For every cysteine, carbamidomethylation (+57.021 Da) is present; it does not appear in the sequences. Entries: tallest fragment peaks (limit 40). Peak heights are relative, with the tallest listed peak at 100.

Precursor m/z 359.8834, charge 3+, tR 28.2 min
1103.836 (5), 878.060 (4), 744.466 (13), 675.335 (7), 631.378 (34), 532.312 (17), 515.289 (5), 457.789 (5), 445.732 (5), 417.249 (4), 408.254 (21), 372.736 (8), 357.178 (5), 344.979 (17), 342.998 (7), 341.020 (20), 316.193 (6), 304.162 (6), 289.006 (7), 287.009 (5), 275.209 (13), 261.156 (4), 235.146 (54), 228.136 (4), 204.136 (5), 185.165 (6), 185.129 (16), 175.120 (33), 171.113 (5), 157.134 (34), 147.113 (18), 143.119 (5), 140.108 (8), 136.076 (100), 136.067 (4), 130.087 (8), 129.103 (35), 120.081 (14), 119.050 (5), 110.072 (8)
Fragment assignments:
147.113 y1
275.209 y2
532.312 y4
631.378 y5
316.193 y5++
744.466 y6
372.736 y6++
408.254 y7++
457.789 y8++
129.103 y1-H2O
130.087 y1-NH3
515.289 y4-NH3
235.146 a2
143.119 internal VA-CO
157.134 internal AL-CO
171.113 internal VA
185.129 internal AL
228.136 internal VQ
357.178 internal VQE
136.076 Y immonium
Peptide: YVALVQEKK (almost certain, 99%)
Mods: none; Chemical formula: C50H84N12O14; Calculated mass: 1076.6230 Da; Matched intensity: 70%; Cleavages seen: 7 of 8; Protein match: Coatomer subunit beta (COPB1, P53618); Location: 568-576; Order taken from the database: Q6-E7

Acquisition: The biological source of the sample is Homo sapiens. The digesting enzyme was trypsin. Fragment ions were generated by HCD.